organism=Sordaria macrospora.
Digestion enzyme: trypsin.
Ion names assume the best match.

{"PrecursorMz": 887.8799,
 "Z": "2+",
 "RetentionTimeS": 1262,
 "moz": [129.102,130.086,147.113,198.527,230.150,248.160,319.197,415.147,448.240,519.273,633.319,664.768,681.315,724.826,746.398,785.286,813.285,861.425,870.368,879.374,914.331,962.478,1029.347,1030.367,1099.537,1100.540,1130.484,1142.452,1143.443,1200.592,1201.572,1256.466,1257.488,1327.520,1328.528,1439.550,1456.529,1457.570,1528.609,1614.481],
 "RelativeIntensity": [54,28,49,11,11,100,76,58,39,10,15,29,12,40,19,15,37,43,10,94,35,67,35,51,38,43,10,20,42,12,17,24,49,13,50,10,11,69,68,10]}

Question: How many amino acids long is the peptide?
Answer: Peptide length = 16 residues.

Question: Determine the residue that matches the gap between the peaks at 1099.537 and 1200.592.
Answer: gap=101.055; residue=threonine (T); residue mass=101.048

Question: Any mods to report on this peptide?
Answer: Yes: cyclisation to pyroglutamate on the N-terminus and carbamidomethylation on C5.

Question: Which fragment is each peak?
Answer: 248.160: y2; 879.374: prec-NH3(2+); 319.197: y3; 962.478: y9; 415.147: b4; 129.102: y1-H2O; 147.113: y1; 1100.540: y10 13C; 861.425: y8; 448.240: y4; 1099.537: y10; 813.285: b7; 914.331: b8; 1029.347: b9; 130.086: y1-NH3; 1256.466: b11; 1142.452: b10; 746.398: y7; 785.286: a7; 633.319: y6; 1327.520: b12; 1200.592: y11; 230.150: y2-H2O; 1439.550: b13-NH3; 519.273: y5

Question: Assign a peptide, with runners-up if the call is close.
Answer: {"[Gln->pyro-Glu]-QTDSC[Carbamidomethyl]THTDLNAEATK": "99%"}

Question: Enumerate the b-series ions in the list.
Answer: b4, b7, b8, b9, b10, b11 and b12.